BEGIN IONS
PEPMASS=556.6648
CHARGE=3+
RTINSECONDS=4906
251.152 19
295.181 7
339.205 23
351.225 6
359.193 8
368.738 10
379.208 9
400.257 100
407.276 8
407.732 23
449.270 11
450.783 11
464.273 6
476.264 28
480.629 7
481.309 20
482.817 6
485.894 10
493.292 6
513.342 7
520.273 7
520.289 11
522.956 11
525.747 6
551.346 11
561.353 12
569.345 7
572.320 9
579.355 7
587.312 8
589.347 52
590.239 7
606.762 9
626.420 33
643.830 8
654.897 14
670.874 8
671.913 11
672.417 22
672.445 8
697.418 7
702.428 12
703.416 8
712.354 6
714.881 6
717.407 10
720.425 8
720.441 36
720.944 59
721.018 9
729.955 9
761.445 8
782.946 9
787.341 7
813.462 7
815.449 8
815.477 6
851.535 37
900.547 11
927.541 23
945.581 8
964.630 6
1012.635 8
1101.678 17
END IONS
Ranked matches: {"DIPLQHLPQLLPVGK": "99%"}
Formula: C78H130N20O20
Precursor error: -2.7 ppm
Share of listed intensity explained: 49%
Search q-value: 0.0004
Order taken from the database: D1-I2, L4-Q5, P8-Q9, P12-G14
Peak labels: y4 (400.257), y13++ 13C (720.944), internal PLQHL (589.347), y8 (851.535), y13++ (720.441), y6 (626.420), internal PLQH (476.264), internal PLQ (339.205), y10 (1101.678), y10++ (551.346), y12++ (671.913), internal LQH (379.208), b14++ (761.445), y5 (513.342), y13+++ (480.629), y9++ (482.817), y9 (964.630)

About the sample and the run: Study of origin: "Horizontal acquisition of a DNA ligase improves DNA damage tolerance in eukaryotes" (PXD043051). The specimen is from Adineta vaga. Conditions of this sample: material: whole animal soluble protein extract. Protease for the digest: trypsin. Mass spectrometer used: timsTOF Pro.